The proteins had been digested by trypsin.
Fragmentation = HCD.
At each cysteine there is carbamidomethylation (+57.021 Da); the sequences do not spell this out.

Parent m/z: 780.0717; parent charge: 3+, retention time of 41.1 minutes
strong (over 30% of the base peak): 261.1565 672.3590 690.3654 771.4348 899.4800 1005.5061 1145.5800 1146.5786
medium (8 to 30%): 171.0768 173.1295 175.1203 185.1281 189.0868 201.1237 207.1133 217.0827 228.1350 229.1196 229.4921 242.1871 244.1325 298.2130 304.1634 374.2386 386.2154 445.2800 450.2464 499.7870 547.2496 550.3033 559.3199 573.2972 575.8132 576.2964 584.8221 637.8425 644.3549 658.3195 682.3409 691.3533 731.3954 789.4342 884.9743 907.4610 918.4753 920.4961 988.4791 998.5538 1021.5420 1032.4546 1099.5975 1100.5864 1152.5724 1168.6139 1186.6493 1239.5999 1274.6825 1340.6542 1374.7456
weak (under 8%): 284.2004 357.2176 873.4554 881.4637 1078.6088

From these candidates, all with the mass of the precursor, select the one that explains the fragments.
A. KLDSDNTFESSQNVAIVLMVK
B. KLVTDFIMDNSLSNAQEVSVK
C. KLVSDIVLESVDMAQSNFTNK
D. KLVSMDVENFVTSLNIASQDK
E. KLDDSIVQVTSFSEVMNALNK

Option E. A count of matched b and y ions gives 2 for A, 1 for B, 2 for C, 3 for D and 23 for E.

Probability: 99%
Peak assignments:
y2 261.1565
y3 374.2386
y4 445.2800
y5 559.3199
y6 690.3654
y7 789.4342
y8 918.4753
y9 1005.5061
y10 1152.5724
y11 1239.5999
y12 1340.6542
b2 242.1871
b3 357.2176
b6 672.3590
b7 771.4348
b7^2 386.2154
b8 899.4800
b8^2 450.2464
b9 998.5538
b9^2 499.7870
b10 1099.5975
b10^2 550.3033
b11 1186.6493
y2-NH3 244.1325
y9-NH3 988.4791
b8-H2O 881.4637
b11-H2O 1168.6139
b11-H2O^2 584.8221
int. TS-H2O 171.0768
int. SI-CO 173.1295
int. AL 185.1281
int. TS 189.0868
int. SI 201.1237
int. SE 217.0827
int. VQ 228.1350
int. LD 229.1196